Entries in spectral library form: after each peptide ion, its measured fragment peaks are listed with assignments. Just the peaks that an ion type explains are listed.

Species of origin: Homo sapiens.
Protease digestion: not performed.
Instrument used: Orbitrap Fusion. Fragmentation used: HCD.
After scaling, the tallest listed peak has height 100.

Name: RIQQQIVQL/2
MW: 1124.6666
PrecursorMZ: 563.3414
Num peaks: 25
84.044 22 immonium Q-NH3
86.096 48 immonium L/I
101.071 18 immonium Q
132.102 13 y1+
228.134 16 internal VQ
242.150 35 y2-H2O+
243.134 26 y2-NH3+
260.161 37 y2+
263.659 6 b4++
270.193 8 b2+
327.688 12 b5++
359.229 10 y3+
384.230 16 b6++
398.252 16 b3+
433.765 34 b7++
497.794 31 b8++
526.310 17 b4+
554.336 9 prec-H2O++
626.374 17 a5+
654.369 55 b5+
739.458 34 a6+
767.452 70 b6+
838.526 32 a7+
866.521 100 b7+
994.579 11 b8+
Confidence: 99%

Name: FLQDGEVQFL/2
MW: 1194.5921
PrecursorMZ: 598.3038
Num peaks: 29
86.096 20 immonium L/I
101.071 13 immonium Q
102.055 3 immonium E
120.081 100 immonium F
132.102 22 y1+
187.071 5 internal GE
228.134 11 internal VQ
233.165 15 a2+
244.093 5 internal QD
261.160 8 b2+
279.171 62 y2+
302.099 9 internal DGE
389.219 15 b3+
407.229 10 y3+
430.157 4 internal QDGE
504.246 6 b4+
506.298 18 y4+
561.268 4 b5+
672.298 4 b6-H2O+
673.285 4 b6-NH3+
690.309 38 b6+
761.382 3 a7+
771.368 5 b7-H2O+
789.377 21 b7+
807.390 5 y7+
899.425 4 b8-H2O+
900.415 6 b8-NH3+
917.436 62 b8+
1064.504 19 b9+
Confidence: 99%

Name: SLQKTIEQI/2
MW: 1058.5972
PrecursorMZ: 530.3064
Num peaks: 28
84.044 33 immonium E-H2O
84.081 15 immonium K-NH3
86.096 67 immonium L/I
101.071 35 immonium Q
102.055 7 immonium E
132.102 28 y1+
173.128 100 a2+
187.144 7 internal TI-CO
197.129 16 internal TI-H2O
201.123 38 b2+
215.139 6 internal TI
242.150 21 y2-H2O+
243.134 18 y2-NH3+
260.161 14 y2+
329.182 11 b3+
389.203 8 y3+
430.248 14 y7++
464.759 32 b8++
521.301 6 prec-H2O++
521.795 14 prec-NH3++
558.325 9 b5+
653.398 9 b6-H2O+
671.409 16 b6+
731.430 17 y6+
800.450 31 b7+
842.463 16 y7-NH3+
859.488 31 y7+
928.510 24 b8+
Confidence: 99%

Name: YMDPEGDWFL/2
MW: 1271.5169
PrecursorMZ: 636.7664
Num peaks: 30
120.081 100 immonium F
132.102 33 y1+
136.076 17 immonium Y
159.092 28 immonium W
185.092 3 internal DP-CO
199.108 7 internal PE-CO
213.087 4 internal DP
227.103 11 internal PE
267.116 13 a2+
279.170 31 y2+
284.124 7 internal PEG
295.111 5 b2+
306.160 4 internal WF-CO
334.155 4 internal WF
342.129 5 internal DPE
359.135 4 internal GDW
399.151 29 internal DPEG
410.138 17 b3+
465.250 8 y3+
506.203 4 internal GDWF
585.231 5 internal PEGDW
627.760 4 prec-H2O++
693.255 5 b6+
790.270 4 b7-H2O+
808.281 24 b7+
863.393 14 y7+
976.350 4 b8-H2O+
994.360 78 b8+
1123.419 3 b9-H2O+
1141.427 55 b9+
Confidence: 99%